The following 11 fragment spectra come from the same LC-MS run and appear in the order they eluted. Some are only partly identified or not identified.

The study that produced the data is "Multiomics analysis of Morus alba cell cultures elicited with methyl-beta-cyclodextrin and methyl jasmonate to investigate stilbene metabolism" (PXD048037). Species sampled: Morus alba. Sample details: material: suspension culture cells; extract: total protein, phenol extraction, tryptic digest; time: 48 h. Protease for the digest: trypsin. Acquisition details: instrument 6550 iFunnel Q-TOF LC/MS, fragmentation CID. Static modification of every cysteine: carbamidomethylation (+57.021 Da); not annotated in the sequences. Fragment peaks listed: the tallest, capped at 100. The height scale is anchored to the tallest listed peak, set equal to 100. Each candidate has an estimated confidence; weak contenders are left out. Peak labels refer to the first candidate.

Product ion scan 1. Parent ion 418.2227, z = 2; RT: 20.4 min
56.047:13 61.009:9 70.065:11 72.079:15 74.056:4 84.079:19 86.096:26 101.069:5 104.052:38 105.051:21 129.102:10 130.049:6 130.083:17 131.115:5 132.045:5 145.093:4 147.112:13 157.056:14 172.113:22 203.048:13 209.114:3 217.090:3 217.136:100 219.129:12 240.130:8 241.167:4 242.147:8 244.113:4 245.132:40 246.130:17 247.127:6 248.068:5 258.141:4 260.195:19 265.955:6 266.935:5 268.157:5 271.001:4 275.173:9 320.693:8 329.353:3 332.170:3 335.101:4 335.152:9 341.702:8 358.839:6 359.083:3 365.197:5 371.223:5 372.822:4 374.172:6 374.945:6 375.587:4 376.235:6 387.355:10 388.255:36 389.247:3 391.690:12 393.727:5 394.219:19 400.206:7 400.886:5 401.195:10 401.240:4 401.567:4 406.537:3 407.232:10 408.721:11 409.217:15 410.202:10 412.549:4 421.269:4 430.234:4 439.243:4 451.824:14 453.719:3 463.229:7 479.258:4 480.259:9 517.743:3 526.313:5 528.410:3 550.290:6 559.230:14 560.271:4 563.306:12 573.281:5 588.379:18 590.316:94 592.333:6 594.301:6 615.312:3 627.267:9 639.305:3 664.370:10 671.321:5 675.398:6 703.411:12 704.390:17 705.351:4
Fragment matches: 147.112 (y1), 260.195 (y2), 388.255 (y3), 588.379 (y5), 675.398 (y6), 248.068 (b2), 335.101 (b3), 129.102 (y1-H2O), 130.083 (y1-NH3), 371.223 (y3-NH3), 671.321 (b6-H2O), 409.217 (precursor-H2O(2+)), 84.079 (K-NH3 immonium), 86.096 (L/I immonium)
Ranking:
1. CSSIQLK, 80%

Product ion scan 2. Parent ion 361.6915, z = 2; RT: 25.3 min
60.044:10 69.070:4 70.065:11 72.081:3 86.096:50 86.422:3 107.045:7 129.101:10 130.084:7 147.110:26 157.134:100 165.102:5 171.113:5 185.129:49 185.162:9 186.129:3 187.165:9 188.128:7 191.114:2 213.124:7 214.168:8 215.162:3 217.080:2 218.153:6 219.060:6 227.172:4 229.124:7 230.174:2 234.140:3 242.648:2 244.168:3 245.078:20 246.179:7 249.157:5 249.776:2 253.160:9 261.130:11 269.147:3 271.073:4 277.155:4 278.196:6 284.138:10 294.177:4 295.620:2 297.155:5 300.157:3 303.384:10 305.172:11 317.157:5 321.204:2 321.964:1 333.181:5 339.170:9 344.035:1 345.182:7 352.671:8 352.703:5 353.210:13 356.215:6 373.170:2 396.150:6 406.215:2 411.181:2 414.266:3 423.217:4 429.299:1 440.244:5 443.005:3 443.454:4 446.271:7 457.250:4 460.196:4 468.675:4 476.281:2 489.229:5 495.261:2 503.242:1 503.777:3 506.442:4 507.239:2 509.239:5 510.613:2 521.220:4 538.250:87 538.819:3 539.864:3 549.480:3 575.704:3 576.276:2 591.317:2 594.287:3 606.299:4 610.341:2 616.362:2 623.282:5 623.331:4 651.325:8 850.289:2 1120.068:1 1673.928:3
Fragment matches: no ion series assigned
Ranking: unknown

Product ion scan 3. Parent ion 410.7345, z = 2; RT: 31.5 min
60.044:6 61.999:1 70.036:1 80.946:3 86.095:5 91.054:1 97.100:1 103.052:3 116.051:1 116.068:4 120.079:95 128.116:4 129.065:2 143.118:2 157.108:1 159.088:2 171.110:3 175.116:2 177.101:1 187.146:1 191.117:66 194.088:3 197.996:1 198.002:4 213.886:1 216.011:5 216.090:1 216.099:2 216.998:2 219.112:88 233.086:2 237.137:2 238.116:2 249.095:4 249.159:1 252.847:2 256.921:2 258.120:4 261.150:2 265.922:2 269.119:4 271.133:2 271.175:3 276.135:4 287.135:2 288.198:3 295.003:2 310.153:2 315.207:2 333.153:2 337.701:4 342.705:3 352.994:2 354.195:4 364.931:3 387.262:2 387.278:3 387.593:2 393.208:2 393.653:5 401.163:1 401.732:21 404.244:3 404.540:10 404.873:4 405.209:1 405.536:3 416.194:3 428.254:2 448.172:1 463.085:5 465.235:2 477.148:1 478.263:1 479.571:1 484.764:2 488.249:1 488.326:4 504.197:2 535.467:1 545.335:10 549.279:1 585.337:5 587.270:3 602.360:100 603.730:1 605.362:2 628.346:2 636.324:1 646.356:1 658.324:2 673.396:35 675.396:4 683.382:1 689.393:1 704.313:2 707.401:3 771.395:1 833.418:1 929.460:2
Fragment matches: no ion series assigned
Ranking: no peptide assigned

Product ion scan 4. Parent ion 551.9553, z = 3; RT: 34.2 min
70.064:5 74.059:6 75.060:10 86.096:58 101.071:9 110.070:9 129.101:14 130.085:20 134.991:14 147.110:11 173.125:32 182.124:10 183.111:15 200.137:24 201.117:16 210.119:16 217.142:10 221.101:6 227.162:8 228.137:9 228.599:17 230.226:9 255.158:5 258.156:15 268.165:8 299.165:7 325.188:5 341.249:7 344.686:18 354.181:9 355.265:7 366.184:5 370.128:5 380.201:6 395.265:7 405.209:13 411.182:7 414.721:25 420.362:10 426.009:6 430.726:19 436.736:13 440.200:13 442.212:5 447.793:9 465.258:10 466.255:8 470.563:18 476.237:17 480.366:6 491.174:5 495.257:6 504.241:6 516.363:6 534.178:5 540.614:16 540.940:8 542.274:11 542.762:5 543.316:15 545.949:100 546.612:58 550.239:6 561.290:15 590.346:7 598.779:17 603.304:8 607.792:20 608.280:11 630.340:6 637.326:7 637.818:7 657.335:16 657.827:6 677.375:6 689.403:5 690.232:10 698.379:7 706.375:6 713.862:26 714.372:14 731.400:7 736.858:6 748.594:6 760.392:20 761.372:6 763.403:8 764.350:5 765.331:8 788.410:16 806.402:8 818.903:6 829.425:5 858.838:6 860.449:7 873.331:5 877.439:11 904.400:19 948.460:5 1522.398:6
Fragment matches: 147.110 (y1), 74.059 (y1(2+)), 764.350 (y7), 877.439 (y8), 948.460 (y9), 607.792 (y11(2+)), 713.862 (y13(2+)), 763.403 (y14(2+)), 228.137 (b2), 706.375 (b6), 130.085 (y1-NH3), 598.779 (y11-H2O(2+)), 344.686 (b6-H2O(2+)), 760.392 (b7-NH3), 637.326 (b12-H2O(2+)), 637.818 (b12-NH3(2+)), 101.071 (a1), 200.137 (a2), 545.949 (precursor-H2O(3+)), 86.096 (L/I immonium), 110.070 (H immonium)
Ranking:
1. QVLVEHALTNGESEK, 40%

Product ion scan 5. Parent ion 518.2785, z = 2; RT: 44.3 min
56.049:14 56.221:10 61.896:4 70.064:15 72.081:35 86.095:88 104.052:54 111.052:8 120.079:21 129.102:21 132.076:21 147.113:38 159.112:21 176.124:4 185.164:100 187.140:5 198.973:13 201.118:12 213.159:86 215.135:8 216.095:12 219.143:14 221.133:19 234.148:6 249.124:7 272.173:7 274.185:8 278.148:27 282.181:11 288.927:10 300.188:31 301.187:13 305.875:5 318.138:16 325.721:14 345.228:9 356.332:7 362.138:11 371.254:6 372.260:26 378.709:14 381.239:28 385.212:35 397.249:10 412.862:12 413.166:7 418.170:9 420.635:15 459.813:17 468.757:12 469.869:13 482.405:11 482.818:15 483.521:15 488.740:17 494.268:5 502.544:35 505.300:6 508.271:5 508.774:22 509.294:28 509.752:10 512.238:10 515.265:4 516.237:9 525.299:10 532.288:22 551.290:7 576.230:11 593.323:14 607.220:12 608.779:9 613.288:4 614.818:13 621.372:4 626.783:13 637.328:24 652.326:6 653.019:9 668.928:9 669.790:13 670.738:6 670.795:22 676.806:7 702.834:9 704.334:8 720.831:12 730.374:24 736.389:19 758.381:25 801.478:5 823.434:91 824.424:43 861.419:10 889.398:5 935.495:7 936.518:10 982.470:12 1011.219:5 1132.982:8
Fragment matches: no ion series assigned
Ranking: not identified

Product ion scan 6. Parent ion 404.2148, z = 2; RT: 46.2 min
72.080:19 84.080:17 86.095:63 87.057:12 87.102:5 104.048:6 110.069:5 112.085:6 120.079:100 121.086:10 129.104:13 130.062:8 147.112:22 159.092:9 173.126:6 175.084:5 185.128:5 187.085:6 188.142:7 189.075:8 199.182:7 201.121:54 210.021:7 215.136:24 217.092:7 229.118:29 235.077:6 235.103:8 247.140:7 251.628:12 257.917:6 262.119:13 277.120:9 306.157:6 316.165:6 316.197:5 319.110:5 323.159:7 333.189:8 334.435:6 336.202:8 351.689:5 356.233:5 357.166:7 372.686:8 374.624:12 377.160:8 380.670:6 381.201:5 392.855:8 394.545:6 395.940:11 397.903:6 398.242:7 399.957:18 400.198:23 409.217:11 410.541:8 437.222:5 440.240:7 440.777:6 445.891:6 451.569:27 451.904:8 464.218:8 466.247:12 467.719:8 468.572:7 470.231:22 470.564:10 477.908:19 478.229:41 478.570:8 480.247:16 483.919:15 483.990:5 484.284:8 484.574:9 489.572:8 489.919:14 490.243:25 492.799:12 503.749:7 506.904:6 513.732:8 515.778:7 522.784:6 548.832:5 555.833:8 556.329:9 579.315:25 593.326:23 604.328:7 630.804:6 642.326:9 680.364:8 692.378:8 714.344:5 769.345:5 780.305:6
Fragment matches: no ion series assigned
Ranking: unknown

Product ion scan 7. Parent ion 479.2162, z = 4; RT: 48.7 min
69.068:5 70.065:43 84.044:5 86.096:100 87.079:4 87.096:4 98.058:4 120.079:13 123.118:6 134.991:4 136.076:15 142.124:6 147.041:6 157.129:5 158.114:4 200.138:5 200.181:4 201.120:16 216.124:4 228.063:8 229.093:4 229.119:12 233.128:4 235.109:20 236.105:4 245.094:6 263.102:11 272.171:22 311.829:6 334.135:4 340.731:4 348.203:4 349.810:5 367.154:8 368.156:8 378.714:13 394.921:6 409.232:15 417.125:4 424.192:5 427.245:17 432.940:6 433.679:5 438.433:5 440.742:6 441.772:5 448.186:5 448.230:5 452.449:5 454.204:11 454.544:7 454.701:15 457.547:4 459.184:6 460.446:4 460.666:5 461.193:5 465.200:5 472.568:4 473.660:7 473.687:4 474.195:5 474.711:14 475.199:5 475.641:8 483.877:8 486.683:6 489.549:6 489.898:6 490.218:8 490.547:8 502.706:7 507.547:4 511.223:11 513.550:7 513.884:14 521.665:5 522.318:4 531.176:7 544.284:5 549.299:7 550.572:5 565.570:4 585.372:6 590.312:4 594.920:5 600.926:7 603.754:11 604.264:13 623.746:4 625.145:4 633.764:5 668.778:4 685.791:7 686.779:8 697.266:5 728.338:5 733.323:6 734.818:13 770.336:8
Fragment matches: no ion series assigned
Ranking: no confident match

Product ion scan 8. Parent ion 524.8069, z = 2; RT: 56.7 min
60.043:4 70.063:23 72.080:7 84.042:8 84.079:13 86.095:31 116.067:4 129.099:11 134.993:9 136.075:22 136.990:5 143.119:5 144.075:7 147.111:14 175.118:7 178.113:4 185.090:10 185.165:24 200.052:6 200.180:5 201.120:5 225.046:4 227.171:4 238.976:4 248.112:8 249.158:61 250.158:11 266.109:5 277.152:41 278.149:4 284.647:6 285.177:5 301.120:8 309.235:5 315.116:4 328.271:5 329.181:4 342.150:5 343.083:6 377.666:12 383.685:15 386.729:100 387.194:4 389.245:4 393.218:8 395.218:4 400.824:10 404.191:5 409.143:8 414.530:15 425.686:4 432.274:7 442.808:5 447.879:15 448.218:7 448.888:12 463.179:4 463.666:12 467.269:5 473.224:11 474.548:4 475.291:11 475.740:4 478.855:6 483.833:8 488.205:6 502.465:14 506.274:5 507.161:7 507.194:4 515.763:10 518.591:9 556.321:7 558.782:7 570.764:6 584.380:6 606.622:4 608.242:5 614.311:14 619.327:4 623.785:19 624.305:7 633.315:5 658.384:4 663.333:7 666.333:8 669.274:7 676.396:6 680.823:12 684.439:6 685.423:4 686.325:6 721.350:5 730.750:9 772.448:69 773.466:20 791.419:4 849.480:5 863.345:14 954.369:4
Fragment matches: no ion series assigned
Ranking: none found

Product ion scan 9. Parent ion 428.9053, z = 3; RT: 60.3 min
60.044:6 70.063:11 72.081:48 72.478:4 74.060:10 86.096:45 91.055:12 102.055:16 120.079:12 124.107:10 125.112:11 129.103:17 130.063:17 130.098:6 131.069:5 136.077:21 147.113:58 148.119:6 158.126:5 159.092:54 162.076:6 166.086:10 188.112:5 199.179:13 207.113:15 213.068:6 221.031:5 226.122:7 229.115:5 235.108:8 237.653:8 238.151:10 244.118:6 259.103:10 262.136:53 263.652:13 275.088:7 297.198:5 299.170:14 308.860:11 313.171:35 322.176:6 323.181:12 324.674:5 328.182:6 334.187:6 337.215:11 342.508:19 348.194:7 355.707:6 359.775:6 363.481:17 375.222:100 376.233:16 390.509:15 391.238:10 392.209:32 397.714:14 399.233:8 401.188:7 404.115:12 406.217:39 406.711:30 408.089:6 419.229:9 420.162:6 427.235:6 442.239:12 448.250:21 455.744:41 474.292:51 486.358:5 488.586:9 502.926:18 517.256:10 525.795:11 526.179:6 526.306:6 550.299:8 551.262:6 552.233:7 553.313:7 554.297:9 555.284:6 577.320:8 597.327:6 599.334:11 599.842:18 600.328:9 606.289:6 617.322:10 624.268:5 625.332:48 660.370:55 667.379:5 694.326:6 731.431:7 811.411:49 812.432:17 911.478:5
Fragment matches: no ion series assigned
Ranking: no peptide assigned

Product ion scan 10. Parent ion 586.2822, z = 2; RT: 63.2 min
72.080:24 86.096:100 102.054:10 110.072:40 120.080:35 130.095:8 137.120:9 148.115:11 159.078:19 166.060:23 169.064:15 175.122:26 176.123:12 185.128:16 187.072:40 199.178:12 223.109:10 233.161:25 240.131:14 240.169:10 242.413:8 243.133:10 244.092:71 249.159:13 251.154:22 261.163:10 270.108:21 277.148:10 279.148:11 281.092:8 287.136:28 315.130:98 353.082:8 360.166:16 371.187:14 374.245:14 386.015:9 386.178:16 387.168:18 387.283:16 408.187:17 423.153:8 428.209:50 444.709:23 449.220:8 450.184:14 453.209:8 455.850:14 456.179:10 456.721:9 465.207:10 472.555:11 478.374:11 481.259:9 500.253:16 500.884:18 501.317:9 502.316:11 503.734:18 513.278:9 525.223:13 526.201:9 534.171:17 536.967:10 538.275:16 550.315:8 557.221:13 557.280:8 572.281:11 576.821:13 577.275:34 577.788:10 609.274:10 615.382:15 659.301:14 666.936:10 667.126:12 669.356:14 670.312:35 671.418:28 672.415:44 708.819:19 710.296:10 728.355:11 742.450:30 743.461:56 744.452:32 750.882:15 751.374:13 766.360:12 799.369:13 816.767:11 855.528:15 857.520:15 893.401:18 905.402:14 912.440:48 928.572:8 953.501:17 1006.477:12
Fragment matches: no ion series assigned
Ranking: unidentified

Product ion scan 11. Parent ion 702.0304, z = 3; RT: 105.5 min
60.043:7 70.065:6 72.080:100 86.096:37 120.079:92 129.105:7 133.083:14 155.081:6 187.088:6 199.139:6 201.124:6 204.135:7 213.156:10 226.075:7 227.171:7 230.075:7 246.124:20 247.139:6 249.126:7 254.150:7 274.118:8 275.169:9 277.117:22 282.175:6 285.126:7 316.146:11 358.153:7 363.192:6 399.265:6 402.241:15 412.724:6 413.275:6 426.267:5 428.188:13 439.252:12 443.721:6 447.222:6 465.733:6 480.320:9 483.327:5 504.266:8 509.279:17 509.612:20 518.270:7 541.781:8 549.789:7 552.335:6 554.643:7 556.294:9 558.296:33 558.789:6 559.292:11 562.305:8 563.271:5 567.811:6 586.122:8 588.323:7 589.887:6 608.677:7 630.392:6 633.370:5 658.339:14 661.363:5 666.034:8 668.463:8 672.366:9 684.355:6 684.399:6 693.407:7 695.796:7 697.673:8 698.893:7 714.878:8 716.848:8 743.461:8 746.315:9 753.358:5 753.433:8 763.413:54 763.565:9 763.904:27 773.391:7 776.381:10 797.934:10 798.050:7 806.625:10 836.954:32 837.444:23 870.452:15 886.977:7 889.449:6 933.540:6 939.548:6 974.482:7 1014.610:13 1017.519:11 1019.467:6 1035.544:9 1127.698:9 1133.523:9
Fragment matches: 402.241 (y3), 588.323 (y4), 776.381 (y6), 1133.523 (y9), 716.848 (y12(2+)), 773.391 (y13(2+)), 274.118 (b2), 559.292 (b5), 672.366 (b6), 428.188 (b4-H2O), 753.433 (b7-H2O), 60.043 (a1), 246.124 (a2), 316.146 (internal SLD), 413.275 (internal ILVS), 72.080 (V immonium), 86.096 (L/I immonium)
Ranking:
1. SWTAILVSLDNQGMWNLR, 70%